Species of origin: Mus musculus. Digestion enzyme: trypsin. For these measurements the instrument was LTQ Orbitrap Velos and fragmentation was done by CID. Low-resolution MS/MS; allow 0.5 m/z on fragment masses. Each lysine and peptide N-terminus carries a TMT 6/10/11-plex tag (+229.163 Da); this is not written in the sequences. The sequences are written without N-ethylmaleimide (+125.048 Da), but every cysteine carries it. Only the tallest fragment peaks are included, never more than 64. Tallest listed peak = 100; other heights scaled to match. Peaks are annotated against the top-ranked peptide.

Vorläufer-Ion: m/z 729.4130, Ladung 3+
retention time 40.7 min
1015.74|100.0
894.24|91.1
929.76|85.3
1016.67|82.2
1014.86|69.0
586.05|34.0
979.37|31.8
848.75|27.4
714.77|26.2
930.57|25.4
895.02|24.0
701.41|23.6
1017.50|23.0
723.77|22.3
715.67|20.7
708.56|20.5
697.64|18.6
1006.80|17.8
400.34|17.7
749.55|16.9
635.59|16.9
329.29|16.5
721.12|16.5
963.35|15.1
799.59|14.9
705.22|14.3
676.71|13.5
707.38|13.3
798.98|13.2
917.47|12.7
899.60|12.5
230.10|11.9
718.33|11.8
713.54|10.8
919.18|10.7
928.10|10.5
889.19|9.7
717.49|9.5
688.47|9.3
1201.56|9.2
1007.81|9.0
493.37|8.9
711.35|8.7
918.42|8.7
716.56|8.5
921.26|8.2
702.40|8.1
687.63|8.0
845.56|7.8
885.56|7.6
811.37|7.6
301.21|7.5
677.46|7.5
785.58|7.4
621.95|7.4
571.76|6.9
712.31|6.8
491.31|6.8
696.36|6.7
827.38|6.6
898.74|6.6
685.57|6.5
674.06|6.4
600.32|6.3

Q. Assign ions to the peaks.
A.
491.31,y5
917.47,y8 +CVV
1201.56,y11 +GQV
845.56,y13^2 +MK
894.24,y14^2 +P
929.76,y15^2 +A
329.29,b1 +V
400.34,b2 +A
493.37,b5^2 +PMK
586.05,b7^2 +GQ
635.59,b8^2 +V
749.55,b9^2 +C
798.98,b10^2 +V
848.75,b11^2 +V
963.35,b14^2 +TGA
1006.80,b15^2 +S
301.21,a1
723.77,prec-H2O^3
918.42,y8 13C

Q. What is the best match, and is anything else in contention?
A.
1. VAPMKGQVCVVTGASR [very strong, 99%]

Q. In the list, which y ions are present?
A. y5, y8, y11, y13, y14 and y15.

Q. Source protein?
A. Dehydrogenase/reductase SDR family member 1 (Dhrs1, Q99L04), residues 2 to 17.

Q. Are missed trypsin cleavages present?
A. 1, C-terminal to K5.